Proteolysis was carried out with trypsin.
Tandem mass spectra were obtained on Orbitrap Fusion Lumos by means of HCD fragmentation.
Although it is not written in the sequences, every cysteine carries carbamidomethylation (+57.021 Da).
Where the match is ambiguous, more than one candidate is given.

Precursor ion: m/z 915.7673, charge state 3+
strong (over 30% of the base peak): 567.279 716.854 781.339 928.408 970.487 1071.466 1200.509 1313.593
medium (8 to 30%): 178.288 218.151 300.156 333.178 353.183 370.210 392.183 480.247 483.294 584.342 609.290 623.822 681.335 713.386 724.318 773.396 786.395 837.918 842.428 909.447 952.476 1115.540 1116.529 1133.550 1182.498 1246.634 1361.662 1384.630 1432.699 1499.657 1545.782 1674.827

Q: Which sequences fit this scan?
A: QQILTEEQYLDALEE(+14.02)FGDEFDAK
Match probability: 90%

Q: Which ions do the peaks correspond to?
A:
- 781.339: y7+
- 1200.509: y10+
- 928.408: y8+
- 1071.466: y9+
- 970.487: b8+
- 1313.593: y11+
- 1133.550: b9+
- 1432.699: b12+
- 333.178: y3+
- 218.151: y2+
- 1499.657: y13+
- 724.318: y6+
- 483.294: b4+
- 480.247: y4+
- 1246.634: b10+
- 609.290: y5+
- 713.386: b6+
- 392.183: YLD internal
- 353.183: b3-NH3+
- 1361.662: b11+
- 842.428: b7+
- 1182.498: y10-H2O+
- 1384.630: y12+
- 1116.529: b9-NH3+
- 370.210: b3+
- 952.476: b8-H2O+
- 300.156: LDA internal
- 1674.827: b14+
- 1545.782: b13+
- 584.342: b5+
- 1115.540: b9-H2O+

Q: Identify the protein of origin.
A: DNA-directed RNA polymerase subunit beta' (rpoC, P0A8T8), residues 157 to 179.